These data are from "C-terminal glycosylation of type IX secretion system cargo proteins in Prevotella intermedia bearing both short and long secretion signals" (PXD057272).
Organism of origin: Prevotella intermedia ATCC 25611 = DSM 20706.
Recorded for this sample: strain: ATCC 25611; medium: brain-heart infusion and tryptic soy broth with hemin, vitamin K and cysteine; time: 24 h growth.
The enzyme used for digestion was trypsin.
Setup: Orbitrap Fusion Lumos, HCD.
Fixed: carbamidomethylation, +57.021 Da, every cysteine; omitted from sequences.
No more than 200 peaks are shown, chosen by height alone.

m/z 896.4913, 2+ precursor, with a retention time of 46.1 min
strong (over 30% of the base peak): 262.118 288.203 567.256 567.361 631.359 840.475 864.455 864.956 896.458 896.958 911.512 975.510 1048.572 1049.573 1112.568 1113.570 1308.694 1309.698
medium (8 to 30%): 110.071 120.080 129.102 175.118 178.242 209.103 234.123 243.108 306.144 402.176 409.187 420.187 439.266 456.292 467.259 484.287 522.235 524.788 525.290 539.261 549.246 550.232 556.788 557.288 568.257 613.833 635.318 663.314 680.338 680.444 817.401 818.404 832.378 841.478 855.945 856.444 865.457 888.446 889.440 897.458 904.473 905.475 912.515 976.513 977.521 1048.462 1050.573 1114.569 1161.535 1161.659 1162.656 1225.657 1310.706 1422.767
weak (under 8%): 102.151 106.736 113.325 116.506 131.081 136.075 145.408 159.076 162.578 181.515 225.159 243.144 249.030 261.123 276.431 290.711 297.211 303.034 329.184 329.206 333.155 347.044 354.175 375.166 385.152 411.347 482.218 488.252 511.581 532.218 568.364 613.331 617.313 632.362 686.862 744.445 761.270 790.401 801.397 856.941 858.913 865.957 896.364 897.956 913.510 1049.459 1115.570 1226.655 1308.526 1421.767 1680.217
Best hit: KNGAIPAYSNLIFDLR
Chance of being right: 85%
Modified residues: none; Molecular formula: C82H130N22O23; Matched intensity: 25%; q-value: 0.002; Residues the ladder does not order: K1-N2, G3-A4, P6-D14
What each peak is: imm(F) at 120.080, imm(Y) at 136.075, y1 at 175.118, int. NGA at 243.108, b2 at 243.144, y2 at 288.203, b4-NH3 at 354.175, a5 at 456.292, b5-NH3 at 467.259, b5 at 484.287, b11-NH3²⁺ at 556.788, b11-NH3²⁺ isotope at 557.288, b12-NH3²⁺ at 613.331, b13-NH3²⁺ at 686.862, b11-NH3 at 1112.568, b11-NH3 isotope at 1113.570, b11-NH3 2nd isotope at 1114.569, b11-NH3 3rd isotope at 1115.570, b12-NH3 at 1225.657, b12-NH3 isotope at 1226.655, y11 at 1308.694, y11 isotope at 1309.698, y11 2nd isotope at 1310.706, y12 at 1421.767
Likely interfering peptide: SAFNFIHACIPVM[+15.9949]LR, 2+, precursor 896.45. Ions: b2 at 159.076, b3 at 306.144, b4 at 420.187, b5 at 567.256, y5 at 631.359, b6 at 680.338, y6 at 744.445, b7 at 817.401, y7 at 904.473, y8 at 975.510, b9 at 1048.462